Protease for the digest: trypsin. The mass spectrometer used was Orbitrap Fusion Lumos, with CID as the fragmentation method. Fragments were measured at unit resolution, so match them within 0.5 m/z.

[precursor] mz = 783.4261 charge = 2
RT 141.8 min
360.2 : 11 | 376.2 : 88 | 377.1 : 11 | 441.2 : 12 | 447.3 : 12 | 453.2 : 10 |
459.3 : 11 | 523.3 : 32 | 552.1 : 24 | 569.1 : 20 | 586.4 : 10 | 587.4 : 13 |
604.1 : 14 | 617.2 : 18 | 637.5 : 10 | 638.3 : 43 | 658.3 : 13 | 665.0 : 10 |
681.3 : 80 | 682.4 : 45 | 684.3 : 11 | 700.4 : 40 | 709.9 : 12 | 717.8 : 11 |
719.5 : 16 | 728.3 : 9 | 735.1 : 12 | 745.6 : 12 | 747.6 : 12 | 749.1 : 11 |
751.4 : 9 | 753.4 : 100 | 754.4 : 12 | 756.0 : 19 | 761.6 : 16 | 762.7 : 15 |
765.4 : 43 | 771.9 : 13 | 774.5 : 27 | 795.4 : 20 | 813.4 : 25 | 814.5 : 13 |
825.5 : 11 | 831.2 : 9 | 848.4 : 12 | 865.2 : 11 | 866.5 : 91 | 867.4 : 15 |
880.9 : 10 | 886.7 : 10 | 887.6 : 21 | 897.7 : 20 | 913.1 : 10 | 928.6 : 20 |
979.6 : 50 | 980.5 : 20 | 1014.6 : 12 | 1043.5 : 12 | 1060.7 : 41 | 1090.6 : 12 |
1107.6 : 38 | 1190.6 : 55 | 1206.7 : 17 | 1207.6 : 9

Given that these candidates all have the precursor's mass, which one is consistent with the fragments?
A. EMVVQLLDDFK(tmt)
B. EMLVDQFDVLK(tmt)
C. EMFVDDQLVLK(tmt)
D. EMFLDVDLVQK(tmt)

The answer is A, EMVVQLLDDFK(tmt).

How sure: near certain
Assigned peaks: 376.2: y1 | 523.3: y2 | 638.3: y3 | 753.4: y4 | 866.5: y5 | 979.6: y6 | 1107.6: y7 | 1206.7: y8 | 604.1: y8++ | 360.2: b3 | 459.3: b4 | 587.4: b5 | 700.4: b6 | 813.4: b7 | 928.6: b8 | 1043.5: b9 | 1190.6: b10 | 1090.6: y7-NH3 | 441.2: b4-H2O | 795.4: b7-H2O | 774.5: parent-H2O++ | 377.1: y1 M+1 | 754.4: y4 M+1 | 814.5: b7 M+1 | 867.4: y5 M+1 | 980.5: y6 M+1 | 1207.6: y8 M+1